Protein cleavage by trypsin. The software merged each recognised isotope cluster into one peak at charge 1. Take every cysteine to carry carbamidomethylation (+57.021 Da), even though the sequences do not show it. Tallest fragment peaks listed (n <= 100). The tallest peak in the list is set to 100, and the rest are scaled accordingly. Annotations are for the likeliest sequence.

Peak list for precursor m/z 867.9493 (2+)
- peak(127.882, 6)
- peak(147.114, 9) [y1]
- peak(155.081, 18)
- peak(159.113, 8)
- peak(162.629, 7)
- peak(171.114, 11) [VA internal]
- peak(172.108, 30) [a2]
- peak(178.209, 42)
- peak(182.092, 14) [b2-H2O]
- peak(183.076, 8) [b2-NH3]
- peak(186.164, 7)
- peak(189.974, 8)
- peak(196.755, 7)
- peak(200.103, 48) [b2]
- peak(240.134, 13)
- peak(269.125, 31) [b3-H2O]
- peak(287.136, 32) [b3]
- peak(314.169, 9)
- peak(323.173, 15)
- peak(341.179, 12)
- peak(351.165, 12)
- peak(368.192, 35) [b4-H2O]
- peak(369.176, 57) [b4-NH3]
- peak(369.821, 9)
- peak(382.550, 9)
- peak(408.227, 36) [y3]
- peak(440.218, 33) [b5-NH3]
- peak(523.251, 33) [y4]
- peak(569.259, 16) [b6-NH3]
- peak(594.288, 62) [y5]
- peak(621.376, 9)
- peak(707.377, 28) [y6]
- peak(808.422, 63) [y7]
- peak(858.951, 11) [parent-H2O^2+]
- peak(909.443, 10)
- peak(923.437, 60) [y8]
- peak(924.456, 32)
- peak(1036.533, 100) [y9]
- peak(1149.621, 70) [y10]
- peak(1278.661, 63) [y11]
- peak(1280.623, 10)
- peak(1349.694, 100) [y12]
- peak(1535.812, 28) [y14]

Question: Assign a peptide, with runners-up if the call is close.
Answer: QASVAELLDTLADNFK
Estimated confidence: 99%

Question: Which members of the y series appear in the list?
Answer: y1, y3, y4, y5, y6, y7, y8, y9, y10, y11, y12 and y14.

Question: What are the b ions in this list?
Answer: b2 and b3.

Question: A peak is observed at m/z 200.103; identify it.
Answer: At m/z 200.103 the ion is b2, which denotes the first 2 residues (QA), charge 1+.